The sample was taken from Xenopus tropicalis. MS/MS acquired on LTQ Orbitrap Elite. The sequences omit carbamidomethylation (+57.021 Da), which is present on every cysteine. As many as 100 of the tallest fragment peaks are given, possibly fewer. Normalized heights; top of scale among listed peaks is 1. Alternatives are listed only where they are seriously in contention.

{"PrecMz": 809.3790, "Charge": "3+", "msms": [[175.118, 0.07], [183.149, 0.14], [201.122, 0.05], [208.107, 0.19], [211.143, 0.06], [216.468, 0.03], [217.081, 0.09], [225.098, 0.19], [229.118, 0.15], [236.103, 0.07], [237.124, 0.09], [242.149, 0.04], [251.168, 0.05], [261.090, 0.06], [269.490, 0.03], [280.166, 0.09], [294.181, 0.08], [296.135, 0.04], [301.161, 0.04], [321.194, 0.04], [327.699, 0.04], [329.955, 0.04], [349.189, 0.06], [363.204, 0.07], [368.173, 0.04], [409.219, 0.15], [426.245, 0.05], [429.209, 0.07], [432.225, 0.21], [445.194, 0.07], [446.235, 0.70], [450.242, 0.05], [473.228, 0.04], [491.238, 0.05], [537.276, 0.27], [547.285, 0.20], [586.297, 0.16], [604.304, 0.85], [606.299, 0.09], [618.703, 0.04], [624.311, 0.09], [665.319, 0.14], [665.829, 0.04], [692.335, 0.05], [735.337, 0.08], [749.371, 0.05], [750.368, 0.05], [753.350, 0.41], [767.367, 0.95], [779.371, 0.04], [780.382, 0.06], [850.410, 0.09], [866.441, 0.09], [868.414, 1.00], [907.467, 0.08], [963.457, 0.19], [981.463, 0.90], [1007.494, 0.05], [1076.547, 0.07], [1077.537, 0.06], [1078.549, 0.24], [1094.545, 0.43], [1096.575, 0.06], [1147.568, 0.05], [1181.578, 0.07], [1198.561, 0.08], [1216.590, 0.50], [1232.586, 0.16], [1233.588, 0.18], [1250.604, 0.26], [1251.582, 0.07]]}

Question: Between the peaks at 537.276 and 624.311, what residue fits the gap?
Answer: For a gap of 87.035, the match is serine (S), with residue mass 87.032.

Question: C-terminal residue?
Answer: Arginine, i.e. R.

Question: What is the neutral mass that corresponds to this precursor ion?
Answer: Mass (neutral) 2425.115 Da, computed as (m/z − 1.00728) × 3.

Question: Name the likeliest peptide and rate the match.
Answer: HSALQSELDLSS[+79.9663]PLTYGTPSSR 95%

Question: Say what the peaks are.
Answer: y1+ (175.118) | internal-PL-CO (183.149) | internal-LS (201.122) | internal-PL (211.143) | internal-SE (217.081) | b2+ (225.098) | internal-LD (229.118) | internal-LQ (242.149) | b3+ (296.135) | b7-H2O++ (368.173) | b4+ (409.219) | y4-NH3+ (429.209) | internal-SELD (445.194) | y4+ (446.235) | b9++ (491.238) | b5+ (537.276) | y5+ (547.285) | y6-H2O+ (586.297) | y6+ (604.304) | b6-H2O+ (606.299) | b6+ (624.311) | b7-H2O+ (735.337) | b7+ (753.350) | y7+ (767.367) | y8-H2O+ (850.410) | b8+ (866.441) | y8+ (868.414) | b9-H2O+ (963.457) | b9+ (981.463) | y10+ (1078.549) | b10+ (1094.545) | y11-H3PO4+ (1147.568) | b11+ (1181.578) | b12-H3PO4+ (1250.604)

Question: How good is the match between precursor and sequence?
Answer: Calculated m/z: 809.3794; error: -0.4 ppm.

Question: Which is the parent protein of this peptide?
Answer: DNA replication licensing factor mcm4 (mcm4, Q6GL41), residues 77 to 98.